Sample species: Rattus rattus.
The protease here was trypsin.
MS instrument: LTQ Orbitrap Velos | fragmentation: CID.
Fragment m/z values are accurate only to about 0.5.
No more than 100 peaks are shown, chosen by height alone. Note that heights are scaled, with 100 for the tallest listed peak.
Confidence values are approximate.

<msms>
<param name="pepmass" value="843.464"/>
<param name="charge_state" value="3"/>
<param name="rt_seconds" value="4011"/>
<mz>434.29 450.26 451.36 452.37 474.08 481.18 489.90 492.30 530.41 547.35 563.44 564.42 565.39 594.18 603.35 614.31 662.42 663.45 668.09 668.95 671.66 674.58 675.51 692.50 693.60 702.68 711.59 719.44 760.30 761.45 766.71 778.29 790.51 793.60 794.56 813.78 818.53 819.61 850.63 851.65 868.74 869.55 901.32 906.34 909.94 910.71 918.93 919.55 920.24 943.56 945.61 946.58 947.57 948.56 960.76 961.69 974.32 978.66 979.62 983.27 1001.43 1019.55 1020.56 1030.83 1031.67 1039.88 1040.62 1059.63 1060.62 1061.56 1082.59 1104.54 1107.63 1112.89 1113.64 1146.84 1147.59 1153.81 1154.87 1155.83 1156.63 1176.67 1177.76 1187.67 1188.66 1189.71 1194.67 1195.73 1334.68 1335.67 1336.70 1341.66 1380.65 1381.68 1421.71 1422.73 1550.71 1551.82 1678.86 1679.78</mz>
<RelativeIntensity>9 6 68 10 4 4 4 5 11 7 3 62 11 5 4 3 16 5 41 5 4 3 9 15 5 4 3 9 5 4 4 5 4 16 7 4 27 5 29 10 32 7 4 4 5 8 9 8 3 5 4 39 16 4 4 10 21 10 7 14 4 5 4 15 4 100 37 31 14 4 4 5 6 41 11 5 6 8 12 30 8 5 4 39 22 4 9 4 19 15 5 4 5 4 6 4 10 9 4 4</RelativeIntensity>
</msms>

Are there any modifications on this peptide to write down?
Yes, the peptide has an iTRAQ 8-plex tag on the N-terminus and an iTRAQ 8-plex tag on K17.

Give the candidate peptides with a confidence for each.
(itraq8)-ELDGVQLQFSEQGTQIK(itraq8)
Reliability: 0.99

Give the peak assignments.
1039.88 = b16^2, 451.36 = y1, 564.42 = y2, 668.09 = b9^2, 946.58 = b6, 1187.67 = b8, 868.74 = b13^2, 1059.63 = b7, 850.63 = y5, 818.53 = b5, 1188.66 = b8 13C, 974.32 = b15-18^2, 1334.68 = b9, 793.60 = y4, 947.57 = b6 13C, 662.42 = b3, 1030.83 = b16-18^2, 692.50 = y3, 1335.67 = b9 13C, 983.27 = b15^2, 1060.62 = b7 13C, 565.39 = y2 13C, 530.41 = b7^2 or b2-17, 961.69 = y6-17, 851.65 = y5 13C, 452.37 = y1 13C, 1550.71 = b11, 978.66 = y6, 675.51 = y3-17, 434.29 = b1, 719.44 = b4, 1194.67 = y8, 918.93 = b14^2, 1551.82 = b11 13C, 979.62 = y6 13C, 794.56 = y4 13C, 547.35 = b2, 1107.63 = y7, 1421.71 = b10, 1176.67 = y8-18, 693.60 = y3 13C, 663.45 = b3 13C, 819.61 = b5 13C, 790.51 = a5, 1422.73 = b10 13C, 1679.78 = b12 13C, 1177.76 = y8-18 13C, 1195.73 = y8 13C, 1678.86 = b12, 711.59 = b10^2